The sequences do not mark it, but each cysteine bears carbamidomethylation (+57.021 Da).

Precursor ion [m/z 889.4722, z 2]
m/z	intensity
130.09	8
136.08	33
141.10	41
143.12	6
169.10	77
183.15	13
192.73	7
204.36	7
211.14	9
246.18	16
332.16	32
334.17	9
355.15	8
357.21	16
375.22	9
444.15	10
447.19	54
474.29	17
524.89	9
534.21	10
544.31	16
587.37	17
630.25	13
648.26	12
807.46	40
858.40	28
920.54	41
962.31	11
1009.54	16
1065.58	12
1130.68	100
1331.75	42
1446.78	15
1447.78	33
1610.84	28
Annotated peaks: [(130.09, "y1-NH3"), (136.08, "Y immonium"), (141.10, "a2"), (169.10, "b2"), (183.15, "int. PI-CO"), (211.14, "int. PI"), (246.18, "y2"), (332.16, "b3"), (334.17, "int. IGY"), (357.21, "y3-H2O"), (375.22, "y3"), (447.19, "b4"), (474.29, "y4"), (544.31, "int. PIIGY"), (587.37, "y5"), (630.25, "b7-H2O"), (648.26, "b7"), (807.46, "y7"), (858.40, "b9"), (920.54, "y8"), (1130.68, "y10"), (1331.75, "y13"), (1446.78, "y14")]
Hits:
* PAYDGGSPIIGYLVEVK, 99%
Modifications: none
Elemental formula: C83H128N18O25
Monoisotopic mass: 1776.9298 Da
Error: +0.0 ppm
Share of listed intensity explained: 81%
Bonds covered: 10 of 16
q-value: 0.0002
Protein match: Titin (Ttn, A2ASS6)
Residues: 21401-21417
Taxon: Mus musculus
Stretches of unproven order: P1-A2, G5-S7, P8-I9, G11-Y12, V16-K17

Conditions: Species of origin: Mus musculus. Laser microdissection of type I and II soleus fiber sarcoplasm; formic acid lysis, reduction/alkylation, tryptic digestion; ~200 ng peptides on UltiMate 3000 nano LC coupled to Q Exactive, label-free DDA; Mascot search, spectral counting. The sample: material: soleus muscle fiber sarcoplasm, laser-microdissected; extract: tryptic digest. The proteins had been digested by trypsin. The peptides were measured on Q Exactive.